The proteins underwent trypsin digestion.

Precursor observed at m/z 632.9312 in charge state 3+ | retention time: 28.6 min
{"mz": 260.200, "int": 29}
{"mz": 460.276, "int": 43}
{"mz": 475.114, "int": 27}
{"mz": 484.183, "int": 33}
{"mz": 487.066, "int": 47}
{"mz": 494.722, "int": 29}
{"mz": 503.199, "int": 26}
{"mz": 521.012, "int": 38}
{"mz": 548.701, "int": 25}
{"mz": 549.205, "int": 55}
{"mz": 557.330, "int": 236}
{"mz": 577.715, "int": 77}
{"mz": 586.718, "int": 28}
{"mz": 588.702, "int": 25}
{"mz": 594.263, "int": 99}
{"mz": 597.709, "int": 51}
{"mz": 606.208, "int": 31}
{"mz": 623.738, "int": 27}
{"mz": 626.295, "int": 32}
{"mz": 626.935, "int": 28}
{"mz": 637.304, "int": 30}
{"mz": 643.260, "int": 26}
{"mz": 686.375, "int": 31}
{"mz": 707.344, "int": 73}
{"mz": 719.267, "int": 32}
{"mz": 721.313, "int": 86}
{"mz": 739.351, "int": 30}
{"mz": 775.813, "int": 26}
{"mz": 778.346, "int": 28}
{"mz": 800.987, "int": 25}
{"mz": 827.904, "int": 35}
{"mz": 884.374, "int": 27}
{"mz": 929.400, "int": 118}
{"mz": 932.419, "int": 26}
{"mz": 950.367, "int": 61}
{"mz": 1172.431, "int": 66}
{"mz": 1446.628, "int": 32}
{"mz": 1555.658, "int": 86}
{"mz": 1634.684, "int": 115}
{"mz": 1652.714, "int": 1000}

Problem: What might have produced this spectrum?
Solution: EDPNRLY(ph)Y(ph)EPAELK, 0.99

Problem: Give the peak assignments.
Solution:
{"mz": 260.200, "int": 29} y2
{"mz": 460.276, "int": 43} y4
{"mz": 475.114, "int": 27} none
{"mz": 484.183, "int": 33} none
{"mz": 487.066, "int": 47} int(Y(ph)Y(ph))
{"mz": 494.722, "int": 29} none
{"mz": 503.199, "int": 26} none
{"mz": 521.012, "int": 38} none
{"mz": 548.701, "int": 25} none
{"mz": 549.205, "int": 55} none
{"mz": 557.330, "int": 236} y5
{"mz": 577.715, "int": 77} y8-H2O++
{"mz": 586.718, "int": 28} y8++
{"mz": 588.702, "int": 25} none
{"mz": 594.263, "int": 99} b5-H2O
{"mz": 597.709, "int": 51} b8-NH3++
{"mz": 606.208, "int": 31} b8++
{"mz": 623.738, "int": 27} none
{"mz": 626.295, "int": 32} none
{"mz": 626.935, "int": 28} precursor-H2O+++
{"mz": 637.304, "int": 30} none
{"mz": 643.260, "int": 26} y9++
{"mz": 686.375, "int": 31} y6
{"mz": 707.344, "int": 73} b6-H2O
{"mz": 719.267, "int": 32} b10++
{"mz": 721.313, "int": 86} y10++
{"mz": 739.351, "int": 30} none
{"mz": 775.813, "int": 26} none
{"mz": 778.346, "int": 28} y11++
{"mz": 800.987, "int": 25} none
{"mz": 827.904, "int": 35} none
{"mz": 884.374, "int": 27} y13++
{"mz": 929.400, "int": 118} y7
{"mz": 932.419, "int": 26} none
{"mz": 950.367, "int": 61} b7-H2O
{"mz": 1172.431, "int": 66} y8
{"mz": 1446.628, "int": 32} none
{"mz": 1555.658, "int": 86} y11
{"mz": 1634.684, "int": 115} y12-H2O
{"mz": 1652.714, "int": 1000} y12